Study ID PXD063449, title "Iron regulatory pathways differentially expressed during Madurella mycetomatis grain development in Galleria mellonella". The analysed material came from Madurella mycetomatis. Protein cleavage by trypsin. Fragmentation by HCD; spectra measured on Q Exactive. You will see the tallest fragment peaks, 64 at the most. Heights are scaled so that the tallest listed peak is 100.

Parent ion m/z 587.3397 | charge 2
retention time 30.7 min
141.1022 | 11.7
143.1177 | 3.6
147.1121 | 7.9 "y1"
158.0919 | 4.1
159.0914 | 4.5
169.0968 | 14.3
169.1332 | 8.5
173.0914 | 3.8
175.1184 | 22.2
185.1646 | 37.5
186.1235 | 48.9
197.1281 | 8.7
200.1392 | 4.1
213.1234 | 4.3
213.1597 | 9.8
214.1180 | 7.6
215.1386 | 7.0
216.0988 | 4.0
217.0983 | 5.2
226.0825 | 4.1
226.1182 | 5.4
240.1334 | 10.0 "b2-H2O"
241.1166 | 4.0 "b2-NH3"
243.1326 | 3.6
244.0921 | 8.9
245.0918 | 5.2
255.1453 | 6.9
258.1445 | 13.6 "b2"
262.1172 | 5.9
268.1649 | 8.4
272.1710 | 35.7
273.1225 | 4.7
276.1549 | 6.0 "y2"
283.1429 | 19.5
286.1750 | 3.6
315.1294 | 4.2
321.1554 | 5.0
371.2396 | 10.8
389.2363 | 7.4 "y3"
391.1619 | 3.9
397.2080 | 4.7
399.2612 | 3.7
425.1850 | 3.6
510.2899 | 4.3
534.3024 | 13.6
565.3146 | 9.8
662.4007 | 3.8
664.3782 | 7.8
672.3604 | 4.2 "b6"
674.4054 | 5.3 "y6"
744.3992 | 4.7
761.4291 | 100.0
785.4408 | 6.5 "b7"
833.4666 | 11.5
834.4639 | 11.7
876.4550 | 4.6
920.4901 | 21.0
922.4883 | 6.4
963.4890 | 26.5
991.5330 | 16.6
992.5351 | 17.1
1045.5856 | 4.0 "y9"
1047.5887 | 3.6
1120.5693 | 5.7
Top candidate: KEEIATLLEK (fairly high)
Elemental formula: C52H92N12O18
Share of listed intensity explained: 10%
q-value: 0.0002
Taxon: Madurella mycetomatis
Neutral mass: 1172.665 Da
Stretches of unproven order: E3-I4, A5-T6